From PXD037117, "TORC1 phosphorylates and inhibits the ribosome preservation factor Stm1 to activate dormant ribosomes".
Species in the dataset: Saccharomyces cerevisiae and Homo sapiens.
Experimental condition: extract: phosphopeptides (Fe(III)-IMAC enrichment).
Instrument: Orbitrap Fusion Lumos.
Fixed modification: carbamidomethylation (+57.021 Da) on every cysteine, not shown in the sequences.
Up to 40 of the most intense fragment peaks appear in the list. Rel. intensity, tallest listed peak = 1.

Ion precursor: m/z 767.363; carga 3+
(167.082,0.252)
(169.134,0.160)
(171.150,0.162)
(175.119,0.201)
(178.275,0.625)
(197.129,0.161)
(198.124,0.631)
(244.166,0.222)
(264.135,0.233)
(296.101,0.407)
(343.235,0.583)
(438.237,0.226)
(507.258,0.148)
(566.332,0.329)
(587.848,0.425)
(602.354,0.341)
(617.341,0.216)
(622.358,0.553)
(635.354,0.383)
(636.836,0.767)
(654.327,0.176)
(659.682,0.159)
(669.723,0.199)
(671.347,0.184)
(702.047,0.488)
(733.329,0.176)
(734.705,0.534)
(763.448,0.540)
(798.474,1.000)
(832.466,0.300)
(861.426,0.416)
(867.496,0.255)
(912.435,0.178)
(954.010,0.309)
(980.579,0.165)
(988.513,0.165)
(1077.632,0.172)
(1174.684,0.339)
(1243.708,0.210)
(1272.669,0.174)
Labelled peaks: 343.235 [y3 +PVK], 602.354 [y6 +GTT], 798.474 [y8 +PV], 1272.669 [y12], 636.836 [y12++], 296.101 [b2 +KS[Phospho]], 733.329 [b7], 861.426 [b8 +K], 867.496 [y9-H3PO4], 980.579 [y10-H3PO4], 1077.632 [y11-H3PO4], 1174.684 [y12-H3PO4], 587.848 [y12-H3PO4++], 671.347 [y13-H3PO4++], 954.010 [y19-H3PO4++], 198.124 [b2-H3PO4], 635.354 [b7-H3PO4], 763.448 [b8-H3PO4], 734.705 [parent-H3PO4+++], 169.134 [internal PV-CO], 197.129 [internal PV], 438.237 [internal PSGPV], 566.332 [internal PSGPVK]
Best hit: KS[Phospho]PSGPVKS[Phospho]PPLS[Phospho]PVGTTPVK (98%)
Modifications: phosphorylation on S2, phosphorylation on S9 and phosphorylation on S13
Precursor neutral mass: 2299.067 Da
Residues whose order the peaks leave open: K1-S2, P3-V7, P10-S13, P14-V15, G16-T18, P19-K21